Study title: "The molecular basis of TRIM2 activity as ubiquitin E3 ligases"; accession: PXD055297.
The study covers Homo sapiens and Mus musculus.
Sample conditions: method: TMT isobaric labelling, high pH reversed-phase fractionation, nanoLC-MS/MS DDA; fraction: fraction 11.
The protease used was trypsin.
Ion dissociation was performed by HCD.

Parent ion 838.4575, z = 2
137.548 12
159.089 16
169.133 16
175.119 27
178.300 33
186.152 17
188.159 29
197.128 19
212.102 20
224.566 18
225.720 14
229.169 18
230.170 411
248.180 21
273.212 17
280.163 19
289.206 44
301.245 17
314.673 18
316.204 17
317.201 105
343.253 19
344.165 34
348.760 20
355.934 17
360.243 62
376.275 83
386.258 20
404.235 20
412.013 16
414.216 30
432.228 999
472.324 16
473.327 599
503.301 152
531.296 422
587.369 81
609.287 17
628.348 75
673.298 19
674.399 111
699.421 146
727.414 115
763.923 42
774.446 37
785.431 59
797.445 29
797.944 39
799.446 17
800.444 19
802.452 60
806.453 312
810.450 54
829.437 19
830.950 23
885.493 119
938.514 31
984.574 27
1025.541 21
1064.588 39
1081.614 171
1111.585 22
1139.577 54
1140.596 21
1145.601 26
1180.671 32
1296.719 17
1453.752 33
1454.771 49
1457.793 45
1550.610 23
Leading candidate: (tmt)-SDVPVM(ox)QSNPK(tmt)
Confidence in the match: confident, 99%
Elemental formula: C66[13C]8H124N16[15N]2O23S | Theoretical neutral mass: 1674.9017 Da | Bonds covered: 10 of 10 | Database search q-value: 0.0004 | Species: Mus musculus | Neutral mass: 1674.900 Da
Peak annotations: 376.275 [y1], 473.327 [y2], 587.369 [y3], 674.399 [y4], 802.452 [y5], 317.201 [b1], 432.228 [b2], 531.296 [b3], 628.348 [b4], 727.414 [b5], 785.431 [y5-NH3], 885.493 [y6-CH4SO], 1081.614 [y8-CH4SO], 414.216 [b2-H2O], 810.450 [b6-CH4SO], 938.514 [b7-CH4SO], 1025.541 [b8-CH4SO], 289.206 [a1], 404.235 [a2], 503.301 [a3], 699.421 [a5], 806.453 [p-CH4SO++], 169.133 [internal VP-CO], 197.128 [internal VP], 212.102 [internal NP], 344.165 [internal PVM(ox)], 673.298 [internal PVM(ox)QSN], 230.170 [cleaved tag]